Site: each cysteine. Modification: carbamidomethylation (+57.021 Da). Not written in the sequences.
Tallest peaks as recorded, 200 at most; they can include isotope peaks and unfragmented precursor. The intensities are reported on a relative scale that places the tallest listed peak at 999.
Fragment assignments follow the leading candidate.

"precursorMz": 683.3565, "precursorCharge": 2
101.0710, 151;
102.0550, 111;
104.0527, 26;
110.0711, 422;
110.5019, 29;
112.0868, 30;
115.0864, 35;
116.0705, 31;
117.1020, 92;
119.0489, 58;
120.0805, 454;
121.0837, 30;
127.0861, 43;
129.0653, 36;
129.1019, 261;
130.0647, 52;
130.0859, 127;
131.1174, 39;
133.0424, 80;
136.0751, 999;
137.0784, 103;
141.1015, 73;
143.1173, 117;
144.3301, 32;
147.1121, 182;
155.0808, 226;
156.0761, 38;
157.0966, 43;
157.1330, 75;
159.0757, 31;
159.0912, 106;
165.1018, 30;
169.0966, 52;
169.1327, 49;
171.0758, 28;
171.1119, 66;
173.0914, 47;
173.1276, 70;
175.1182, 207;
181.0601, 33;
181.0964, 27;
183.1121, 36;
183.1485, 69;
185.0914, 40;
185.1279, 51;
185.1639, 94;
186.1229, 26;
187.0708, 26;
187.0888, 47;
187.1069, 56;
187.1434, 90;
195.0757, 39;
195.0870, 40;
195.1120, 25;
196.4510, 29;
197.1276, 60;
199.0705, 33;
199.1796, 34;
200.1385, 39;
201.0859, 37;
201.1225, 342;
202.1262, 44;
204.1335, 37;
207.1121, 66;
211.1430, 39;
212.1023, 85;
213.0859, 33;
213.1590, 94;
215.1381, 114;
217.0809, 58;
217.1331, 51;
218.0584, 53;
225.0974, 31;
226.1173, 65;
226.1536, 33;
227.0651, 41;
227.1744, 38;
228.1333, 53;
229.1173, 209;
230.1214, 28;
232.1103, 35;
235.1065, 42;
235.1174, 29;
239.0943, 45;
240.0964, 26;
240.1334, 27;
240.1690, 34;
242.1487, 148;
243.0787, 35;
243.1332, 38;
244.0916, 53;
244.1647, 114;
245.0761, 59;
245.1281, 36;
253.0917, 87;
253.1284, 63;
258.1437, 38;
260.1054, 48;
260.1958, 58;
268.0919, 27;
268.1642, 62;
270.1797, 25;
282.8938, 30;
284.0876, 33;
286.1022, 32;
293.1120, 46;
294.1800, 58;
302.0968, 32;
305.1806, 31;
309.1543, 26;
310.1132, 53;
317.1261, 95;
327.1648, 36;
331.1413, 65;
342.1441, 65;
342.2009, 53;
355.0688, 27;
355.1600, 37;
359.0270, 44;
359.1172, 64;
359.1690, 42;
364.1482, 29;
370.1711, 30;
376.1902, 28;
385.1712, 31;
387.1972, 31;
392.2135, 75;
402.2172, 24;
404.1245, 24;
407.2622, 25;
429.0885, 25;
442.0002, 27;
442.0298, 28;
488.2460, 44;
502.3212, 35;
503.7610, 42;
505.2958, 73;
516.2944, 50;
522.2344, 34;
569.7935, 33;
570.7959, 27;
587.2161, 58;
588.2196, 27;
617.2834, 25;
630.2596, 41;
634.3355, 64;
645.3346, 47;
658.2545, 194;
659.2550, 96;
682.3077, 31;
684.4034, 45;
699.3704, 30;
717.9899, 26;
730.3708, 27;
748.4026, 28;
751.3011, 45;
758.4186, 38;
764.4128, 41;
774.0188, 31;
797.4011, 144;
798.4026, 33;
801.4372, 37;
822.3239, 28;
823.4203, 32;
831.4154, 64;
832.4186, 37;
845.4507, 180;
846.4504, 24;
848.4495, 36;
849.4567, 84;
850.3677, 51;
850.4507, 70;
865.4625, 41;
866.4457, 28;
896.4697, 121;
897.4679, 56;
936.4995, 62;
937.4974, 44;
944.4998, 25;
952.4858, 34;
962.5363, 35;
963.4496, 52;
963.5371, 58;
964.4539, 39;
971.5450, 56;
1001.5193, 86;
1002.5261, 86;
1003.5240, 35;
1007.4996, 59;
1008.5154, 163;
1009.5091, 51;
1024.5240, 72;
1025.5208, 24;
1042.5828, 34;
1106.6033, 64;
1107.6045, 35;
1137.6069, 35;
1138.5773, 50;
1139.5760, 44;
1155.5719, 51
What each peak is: y1 +K at 147.1121, y2 +L at 260.1958, y4 +IE at 502.3212, y6 +FD at 764.4128, y7 +T at 865.4625, y8 +A at 936.4995, y10 +GL at 1106.6033, b2 +VC at 260.1054, b3 +G at 317.1261, y1-H2O at 129.1019, y1-NH3 at 130.0859, y9-H2O(2+) at 516.2944, a2 at 232.1103, imm. E at 102.0550, imm. F at 120.0805, imm. C(cam) at 133.0424, imm. F iso1 at 121.0837, y8 iso1 at 937.4974, y10 iso1 at 1107.6045
Assignment: VCGLATFDIELK
Posterior probability: 90%
Modified residues: only the fixed ones
Formula: C61H100N14O19S
Theoretical neutral mass: 1364.7010 Da
Explained intensity: 14%
Bonds covered: 8 of 11
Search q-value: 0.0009
Protein: Density-regulated protein (DENR, A0A671UNI0)
Taxon: Sparus aurata
Measured neutral mass: 1364.698 Da
Residues the ladder does not order: V1-C2, F7-D8, I9-E10

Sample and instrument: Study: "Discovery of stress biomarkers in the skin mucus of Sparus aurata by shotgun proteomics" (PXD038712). The specimen is from Sparus aurata. Recorded for this sample: material: skin mucus; treatment: hypoxia. The digest was prepared with trypsin. Tandem mass spectra were obtained on Q Exactive.